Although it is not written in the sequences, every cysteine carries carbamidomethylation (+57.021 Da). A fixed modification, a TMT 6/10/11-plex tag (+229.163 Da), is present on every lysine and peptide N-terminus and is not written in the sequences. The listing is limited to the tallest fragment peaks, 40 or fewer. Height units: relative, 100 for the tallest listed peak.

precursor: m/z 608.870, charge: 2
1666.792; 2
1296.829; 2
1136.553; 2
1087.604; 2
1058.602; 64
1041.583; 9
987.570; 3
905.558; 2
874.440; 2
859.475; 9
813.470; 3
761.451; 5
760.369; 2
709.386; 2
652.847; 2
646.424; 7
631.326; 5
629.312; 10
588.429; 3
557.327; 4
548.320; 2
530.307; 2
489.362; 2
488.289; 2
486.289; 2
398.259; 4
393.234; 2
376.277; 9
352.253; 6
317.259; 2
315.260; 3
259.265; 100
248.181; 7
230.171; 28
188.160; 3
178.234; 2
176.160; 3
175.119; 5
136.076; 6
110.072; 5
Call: TGQPDLK
Conf.: probable
Calculated monoisotopic mass: 1215.7229 Da; Explained intensity: 12%; Backbone bonds with an ion: 2 of 6; Protein: Heme chaperone HemW (hemW, P54304); Location: 48-54; Organism: Bacillus subtilis; Measured neutral mass: 1215.725 Da
Labelled peaks:
1666.792; 2 "n/a"
1296.829; 2 "n/a"
1136.553; 2 "n/a"
1087.604; 2 "n/a"
1058.602; 64 "n/a"
1041.583; 9 "n/a"
987.570; 3 "n/a"
905.558; 2 "n/a"
874.440; 2 "n/a"
859.475; 9 "n/a"
813.470; 3 "n/a"
761.451; 5 "n/a"
760.369; 2 "n/a"
709.386; 2 "n/a"
652.847; 2 "n/a"
646.424; 7 "n/a"
631.326; 5 "n/a"
629.312; 10 "n/a"
588.429; 3 "n/a"
557.327; 4 "n/a"
548.320; 2 "n/a"
530.307; 2 "n/a"
489.362; 2 "y2"
488.289; 2 "n/a"
486.289; 2 "n/a"
398.259; 4 "n/a"
393.234; 2 "n/a"
376.277; 9 "y1"
352.253; 6 "n/a"
317.259; 2 "n/a"
315.260; 3 "n/a"
259.265; 100 "n/a"
248.181; 7 "n/a"
230.171; 28 "intact tag"
188.160; 3 "n/a"
178.234; 2 "n/a"
176.160; 3 "n/a"
175.119; 5 "n/a"
136.076; 6 "n/a"
110.072; 5 "n/a"

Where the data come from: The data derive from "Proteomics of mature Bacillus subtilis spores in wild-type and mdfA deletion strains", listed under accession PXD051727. The sample is from Bacillus subtilis PY79. The sample: strain: PY79; material: mature spores; extract: high pH reversed-phase peptide fraction; fraction: 4. Protein digestion was performed with trypsin. What were the spectra measured on? Orbitrap Fusion.